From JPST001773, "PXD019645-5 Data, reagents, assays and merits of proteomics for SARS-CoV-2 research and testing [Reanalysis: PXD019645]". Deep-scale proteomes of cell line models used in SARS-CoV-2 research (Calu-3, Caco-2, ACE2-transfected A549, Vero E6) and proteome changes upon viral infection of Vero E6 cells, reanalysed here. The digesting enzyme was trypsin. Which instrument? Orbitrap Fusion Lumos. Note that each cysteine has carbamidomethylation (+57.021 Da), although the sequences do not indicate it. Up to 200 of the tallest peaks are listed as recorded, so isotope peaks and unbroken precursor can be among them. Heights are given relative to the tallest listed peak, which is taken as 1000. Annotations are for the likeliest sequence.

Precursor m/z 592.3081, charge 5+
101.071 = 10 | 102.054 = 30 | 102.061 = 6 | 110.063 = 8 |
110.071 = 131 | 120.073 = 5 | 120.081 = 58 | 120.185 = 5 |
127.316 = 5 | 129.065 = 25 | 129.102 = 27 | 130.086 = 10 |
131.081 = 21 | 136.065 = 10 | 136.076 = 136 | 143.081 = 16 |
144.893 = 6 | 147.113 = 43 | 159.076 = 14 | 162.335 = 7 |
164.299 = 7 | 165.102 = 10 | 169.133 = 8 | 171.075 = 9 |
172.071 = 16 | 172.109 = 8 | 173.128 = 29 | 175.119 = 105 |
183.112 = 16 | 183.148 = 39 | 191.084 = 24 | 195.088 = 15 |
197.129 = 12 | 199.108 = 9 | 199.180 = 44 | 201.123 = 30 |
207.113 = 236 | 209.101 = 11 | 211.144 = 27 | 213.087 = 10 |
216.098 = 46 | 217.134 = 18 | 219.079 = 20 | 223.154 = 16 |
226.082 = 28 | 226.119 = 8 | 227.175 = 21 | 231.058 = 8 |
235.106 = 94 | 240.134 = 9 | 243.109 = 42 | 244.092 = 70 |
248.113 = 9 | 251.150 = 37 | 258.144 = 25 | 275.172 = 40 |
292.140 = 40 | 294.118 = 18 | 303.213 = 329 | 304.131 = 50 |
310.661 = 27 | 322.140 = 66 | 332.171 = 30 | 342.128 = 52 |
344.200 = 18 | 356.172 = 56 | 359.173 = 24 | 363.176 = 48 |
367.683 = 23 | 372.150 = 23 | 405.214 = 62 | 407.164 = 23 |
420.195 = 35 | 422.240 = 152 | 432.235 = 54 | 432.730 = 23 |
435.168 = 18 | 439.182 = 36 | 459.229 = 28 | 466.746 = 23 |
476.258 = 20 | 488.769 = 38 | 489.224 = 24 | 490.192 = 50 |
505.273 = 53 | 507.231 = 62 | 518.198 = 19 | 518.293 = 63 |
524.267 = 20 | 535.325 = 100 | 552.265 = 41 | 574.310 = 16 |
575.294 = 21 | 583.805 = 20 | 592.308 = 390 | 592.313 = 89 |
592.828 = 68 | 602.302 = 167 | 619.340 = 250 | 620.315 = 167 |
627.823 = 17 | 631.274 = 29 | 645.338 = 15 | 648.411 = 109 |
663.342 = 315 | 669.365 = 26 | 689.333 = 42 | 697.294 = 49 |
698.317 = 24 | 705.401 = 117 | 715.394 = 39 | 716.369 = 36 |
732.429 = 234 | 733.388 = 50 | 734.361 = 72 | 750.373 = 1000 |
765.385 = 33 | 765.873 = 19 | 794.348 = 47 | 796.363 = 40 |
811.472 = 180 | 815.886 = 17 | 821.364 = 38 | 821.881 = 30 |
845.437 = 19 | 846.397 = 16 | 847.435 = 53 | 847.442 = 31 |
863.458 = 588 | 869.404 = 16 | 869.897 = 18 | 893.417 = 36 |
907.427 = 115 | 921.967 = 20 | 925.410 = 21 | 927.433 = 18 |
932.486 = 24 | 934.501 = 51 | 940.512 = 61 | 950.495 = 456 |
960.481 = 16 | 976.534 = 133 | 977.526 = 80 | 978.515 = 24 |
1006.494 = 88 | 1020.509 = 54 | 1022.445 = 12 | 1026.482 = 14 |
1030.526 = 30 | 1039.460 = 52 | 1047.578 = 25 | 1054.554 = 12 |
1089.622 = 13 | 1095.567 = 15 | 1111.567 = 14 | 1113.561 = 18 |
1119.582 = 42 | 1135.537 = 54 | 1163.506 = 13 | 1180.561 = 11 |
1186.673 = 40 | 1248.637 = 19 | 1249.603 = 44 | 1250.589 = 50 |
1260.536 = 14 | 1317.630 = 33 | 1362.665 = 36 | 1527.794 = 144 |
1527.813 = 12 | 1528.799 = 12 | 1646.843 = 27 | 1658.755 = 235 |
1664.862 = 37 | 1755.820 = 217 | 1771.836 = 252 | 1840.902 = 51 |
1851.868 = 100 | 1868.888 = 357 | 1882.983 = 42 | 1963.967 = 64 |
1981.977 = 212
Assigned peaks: y1 (175.119); y2 (303.213); y4 (505.273); y6 (663.342); y6++ (332.171); y7 (750.373); y8 (863.458); y8++ (432.235); y9 (976.534); y9++ (488.769); y10 (1089.622); y11 (1186.673); y15 (1664.862); y17 (1882.983); b2 (211.144); b5 (476.258); b7 (620.315); b7++ (310.661); b9 (847.442); b17 (1771.836); b18 (1868.888); b19 (1981.977); b25+++ (847.435); y6-H2O (645.338); y15-H2O (1646.843); b6-H2O++ (258.144); b7-H2O (602.302); b8-H2O (715.394); b18-NH3 (1851.868); b19-H2O (1963.967); b21-H2O++ (1095.567); a2 (183.148); a18 (1840.902); parent^5 (592.308); int SA-CO (131.081); int SA (159.076); int SI-CO (173.128); int SI-H2O (183.112); int GH (195.088); int II-CO (199.180); int SI (201.123); int HA (209.101); int PD (213.087); int AGS (216.098); int NE-H2O (226.082); int II (227.175); int NE (244.092); int PGH (292.140); int PDE (342.128); int AFH (356.172); int PGHA (363.176); int PDEP (439.182); int PGHAGS (507.231); int PDEPI (552.265); immonium E (102.054); immonium H (110.071); immonium F (120.081)
Matches:
1. LPGHAGSINEVAFHPDEPIIISASSDKR, weak, 50%
2. LPGHAGSINEVAFHPDEPIILSASSDKR, weak, 50%
I/L variants: identical fragment masses.
Likely interfering peptide: AGNEYLIFQK (2+), giving b2 (129.065); y1 (147.113); b3 (243.109); y2 (275.172); b4 (372.150); y3 (422.240); y4 (535.325); y5 (648.411); y6 (811.472); y7 (940.512); y8 (1054.554)